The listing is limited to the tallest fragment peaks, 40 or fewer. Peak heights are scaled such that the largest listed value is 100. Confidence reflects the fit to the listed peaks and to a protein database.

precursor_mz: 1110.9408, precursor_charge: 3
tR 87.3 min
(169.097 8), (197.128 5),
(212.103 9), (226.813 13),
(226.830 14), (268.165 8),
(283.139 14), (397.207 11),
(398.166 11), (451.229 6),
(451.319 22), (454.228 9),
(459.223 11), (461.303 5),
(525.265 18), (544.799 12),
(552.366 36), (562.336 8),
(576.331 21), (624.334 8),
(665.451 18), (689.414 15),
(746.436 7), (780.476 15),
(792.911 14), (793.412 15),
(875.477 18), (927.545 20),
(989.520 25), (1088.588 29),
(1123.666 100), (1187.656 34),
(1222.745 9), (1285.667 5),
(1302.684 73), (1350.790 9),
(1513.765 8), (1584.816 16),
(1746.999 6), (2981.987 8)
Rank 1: [+304.2071]-GVDLGENVVDPNAPAVEGAVPVFDITK[+304.2071]
How sure: very high, 99%
Modified residues: a TMTpro tag on the N-terminus and a TMTpro tag on K27; Elemental formula: C137[13C]14H242N32[15N]4O47; Theoretical neutral mass: 3329.8004 Da; Intensity explained: 88%; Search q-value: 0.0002; From protein: Cytochrome c domain-containing protein (Bd0284, Q6MR17); Position in protein: 36-62; Species: Bdellovibrio bacteriovorus
Explained peaks:
* 169.097 = int. AP
* 197.128 = int. VP
* 212.103 = int. PN
* 268.165 = int. PAV
* 283.139 = int. PNA
* 397.207 = int. PAVE
* 398.166 = int. DPNA
* 451.229 = int. PNAPA
* 451.319 = y1
* 454.228 = int. PAVEG
* 459.223 = int. PVFD
* 461.303 = b2
* 525.265 = int. PAVEGA
* 552.366 = y2
* 562.336 = y7++
* 576.331 = b3
* 665.451 = y3
* 689.414 = b4
* 746.436 = b5
* 780.476 = y4
* 875.477 = b6
* 927.545 = y5
* 989.520 = b7
* 1088.588 = b8
* 1123.666 = y7
* 1187.656 = b9
* 1222.745 = y8
* 1285.667 = b10-NH3
* 1302.684 = b10
* 1350.790 = y10
* 1513.765 = b12
* 1584.816 = b13
* 1746.999 = y14

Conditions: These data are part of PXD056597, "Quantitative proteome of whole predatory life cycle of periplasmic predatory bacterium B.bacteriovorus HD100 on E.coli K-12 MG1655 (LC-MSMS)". The sample analysed here came from Bdellovibrio bacteriovorus HD100. Experimental condition: strain: HD100 and K-12 MG1655; material: cell pellet; genotype: wild type; medium: Ca/HEPES buffer. Protein cleavage by trypsin. Acquired on Orbitrap Fusion Lumos.